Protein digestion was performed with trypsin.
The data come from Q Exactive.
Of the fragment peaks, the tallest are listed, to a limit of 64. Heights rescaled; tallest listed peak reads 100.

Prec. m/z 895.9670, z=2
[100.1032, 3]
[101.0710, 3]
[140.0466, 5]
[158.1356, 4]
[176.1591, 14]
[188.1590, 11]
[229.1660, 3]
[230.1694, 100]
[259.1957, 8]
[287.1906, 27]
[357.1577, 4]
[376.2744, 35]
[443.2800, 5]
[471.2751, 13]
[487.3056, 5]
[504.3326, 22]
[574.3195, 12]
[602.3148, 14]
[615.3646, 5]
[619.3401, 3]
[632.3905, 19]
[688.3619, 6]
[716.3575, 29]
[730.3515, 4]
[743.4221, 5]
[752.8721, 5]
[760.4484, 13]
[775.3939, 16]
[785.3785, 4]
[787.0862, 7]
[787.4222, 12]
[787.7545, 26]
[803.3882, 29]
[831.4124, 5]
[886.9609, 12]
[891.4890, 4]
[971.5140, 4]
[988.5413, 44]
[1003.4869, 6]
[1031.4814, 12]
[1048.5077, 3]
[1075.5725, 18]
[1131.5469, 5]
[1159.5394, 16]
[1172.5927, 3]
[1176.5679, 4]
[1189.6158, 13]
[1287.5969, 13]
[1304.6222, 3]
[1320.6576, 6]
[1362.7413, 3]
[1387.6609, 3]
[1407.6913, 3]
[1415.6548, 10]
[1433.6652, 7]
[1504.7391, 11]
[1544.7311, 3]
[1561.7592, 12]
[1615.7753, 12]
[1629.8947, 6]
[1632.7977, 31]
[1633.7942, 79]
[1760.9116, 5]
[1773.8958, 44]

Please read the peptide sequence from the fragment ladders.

Since the precursor at m/z 895.9670 has charge 2+, its neutral mass is 1789.919 Da.

y-ion ladder, read starting at the C-terminus, from H2O plus a proton (19.018):
y1 376.2744: +357.2566 = K(+229.16)
y2 504.3326: +128.0582 = Q
y3 632.3905: +128.0579 = Q
y4 760.4484: +128.0579 = Q
y5 891.4890: +131.0406 = M
y6 988.5413: +97.0523 = P
y7 1075.5725: +87.0312 = S
y8 1189.6158: +114.0433 = N
y9 1320.6576: +131.0418 = M
y10 1407.6913: +87.0337 = S
y11 1504.7391: +97.0478 = P
Last y ion to MH+: 286.19 = G with the terminal +229.16

With a proton (1.007) as the starting point, the b ladder from the N-terminus reads:
b1 287.1906: +286.1833 = G with the terminal +229.16
b3 471.2751: +184.0845 = a gap that may be P + S (this step gives no order)
b4 602.3148: +131.0397 = M
b5 716.3575: +114.0427 = N
b6 803.3882: +87.0307 = S
b8 1031.4814: +228.0932 = a gap that may be D + L/I, or E + V, or M + P, or N + N (this step gives no order)
b9 1159.5394: +128.0580 = Q
b10 1287.5969: +128.0575 = Q
b11 1415.6548: +128.0579 = Q
Delta (MH+ - H2O - last b): 357.26 = K(+229.16)

Peptide match (+229.16)-GPSMNSPMQQQK(+229.16); calc. mass 1789.922 Da.

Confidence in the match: 99%
Fragment matches:
mz,ion
101.0710,Q immonium
230.1694,whole tag
259.1957,a1
287.1906,b1
357.1577,int(PMQ)
376.2744,y1
443.2800,a3
471.2751,b3
487.3056,y2-NH3
504.3326,y2
574.3195,a4
602.3148,b4
615.3646,y3-NH3
632.3905,y3
688.3619,a5
716.3575,b5
743.4221,y4-NH3
752.8721,y11²⁺
760.4484,y4
775.3939,a6
785.3785,b6-H2O
803.3882,b6
886.9609,prec-H2O²⁺
891.4890,y5
971.5140,y6-NH3
988.5413,y6
1003.4869,a8
1031.4814,b8
1075.5725,y7
1131.5469,a9
1159.5394,b9
1172.5927,y8-NH3
1189.6158,y8
1287.5969,b10
1320.6576,y9
1387.6609,a11
1407.6913,y10
1415.6548,b11
1504.7391,y11